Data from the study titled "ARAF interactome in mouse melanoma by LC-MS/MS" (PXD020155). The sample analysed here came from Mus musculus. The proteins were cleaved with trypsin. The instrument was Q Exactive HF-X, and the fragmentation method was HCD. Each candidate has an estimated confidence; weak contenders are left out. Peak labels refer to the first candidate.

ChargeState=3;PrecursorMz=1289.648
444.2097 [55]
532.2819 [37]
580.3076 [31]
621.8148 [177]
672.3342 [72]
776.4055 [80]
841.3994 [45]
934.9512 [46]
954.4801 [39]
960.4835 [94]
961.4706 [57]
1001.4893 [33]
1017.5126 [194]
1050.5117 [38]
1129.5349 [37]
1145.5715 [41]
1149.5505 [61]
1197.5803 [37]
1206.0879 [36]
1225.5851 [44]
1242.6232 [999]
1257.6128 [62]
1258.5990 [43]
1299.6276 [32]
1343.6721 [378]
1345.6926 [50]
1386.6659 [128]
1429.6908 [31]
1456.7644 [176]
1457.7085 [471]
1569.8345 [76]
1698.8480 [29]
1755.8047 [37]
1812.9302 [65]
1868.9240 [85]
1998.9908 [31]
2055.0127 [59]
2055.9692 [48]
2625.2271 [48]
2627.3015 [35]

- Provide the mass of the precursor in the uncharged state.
  Neutral mass = 3 × (m/z − 1.00728) = 3865.922 Da.

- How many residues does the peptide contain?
  Residues: 36.

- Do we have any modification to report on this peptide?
  The answer is no.

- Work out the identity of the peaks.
  444.2097 is b4; 532.2819 is y4; 621.8148 is y11++; 672.3342 is y12++; 776.4055 is y6; 934.9512 is b18++; 960.4835 is y8; 1001.4893 is b10; 1017.5126 is y9; 1145.5715 is y10; 1149.5505 is b22++; 1197.5803 is b23-NH3++; 1206.0879 is b23++; 1225.5851 is y11-NH3; 1242.6232 is y11; 1257.6128 is b12; 1343.6721 is y12; 1386.6659 is b13; 1456.7644 is y13; 1457.7085 is b14; 1569.8345 is y14; 1698.8480 is y15; 1755.8047 is b17; 1812.9302 is y16; 1868.9240 is b18; 1998.9908 is y18; 2055.0127 is b20

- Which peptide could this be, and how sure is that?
  SIQDLSGGSRQQEAPSNLSVNELLTPQGPSPFTQQR (prob. 0.99)

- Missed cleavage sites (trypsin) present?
  Missed sites: 1, after R10.

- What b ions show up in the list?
  b4, b10, b12, b13, b14, b17, b18, b20, b22 and b23.

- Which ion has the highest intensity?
  The ion y11 accounts for m/z 1242.6232: the last 11 residues (PQGPSPFTQQR), charge 1+.

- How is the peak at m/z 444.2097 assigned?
  The ion observed at m/z 444.2097 is b4. It represents the first 4 residues (SIQD), charge 1+.